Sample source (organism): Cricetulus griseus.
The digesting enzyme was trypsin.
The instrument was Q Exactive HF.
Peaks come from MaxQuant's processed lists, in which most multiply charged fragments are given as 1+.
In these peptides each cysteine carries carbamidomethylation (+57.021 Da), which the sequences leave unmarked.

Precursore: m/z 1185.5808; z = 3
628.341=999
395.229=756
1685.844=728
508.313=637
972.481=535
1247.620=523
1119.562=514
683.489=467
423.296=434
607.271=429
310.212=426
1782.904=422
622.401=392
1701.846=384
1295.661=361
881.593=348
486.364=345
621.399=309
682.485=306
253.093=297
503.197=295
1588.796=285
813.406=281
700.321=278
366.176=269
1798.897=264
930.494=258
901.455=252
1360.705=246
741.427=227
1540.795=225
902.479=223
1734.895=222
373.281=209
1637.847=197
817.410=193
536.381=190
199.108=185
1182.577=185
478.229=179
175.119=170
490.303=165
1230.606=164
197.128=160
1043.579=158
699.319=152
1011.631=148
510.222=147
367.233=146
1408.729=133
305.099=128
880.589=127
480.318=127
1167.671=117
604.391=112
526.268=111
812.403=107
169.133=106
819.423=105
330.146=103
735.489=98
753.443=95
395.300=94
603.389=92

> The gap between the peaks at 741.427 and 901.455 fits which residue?
The match is cysteine (C) with carbamidomethylation: gap 160.028, residue mass 160.031.

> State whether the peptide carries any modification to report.
Yes. The peptide carries the following: oxidation on M14.

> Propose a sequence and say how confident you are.
- DHLPPPGEEPLILM(ox)CGPPPMIQFACLPNLER	90%
- DHLPPPGEEPLILMCGPPPM(ox)IQFACLPNLER	10%
Localization is not certain.

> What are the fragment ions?
175.119  y1
253.093  b2
366.176  b3
478.229  int PPPGE
510.222  int PPGEE
607.271  int PPPGEE
628.341  y5
741.427  y6
901.455  y7
1119.562  y9
1182.577  b11
1247.620  y10
1295.661  b12
1360.705  y11
1588.796  y13
1685.844  y14
1782.904  y15

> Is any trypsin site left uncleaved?
Zero.

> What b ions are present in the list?
b2, b3, b11 and b12.

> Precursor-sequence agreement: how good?
With a calculated m/z of 1185.5816, the error comes to -0.7 ppm.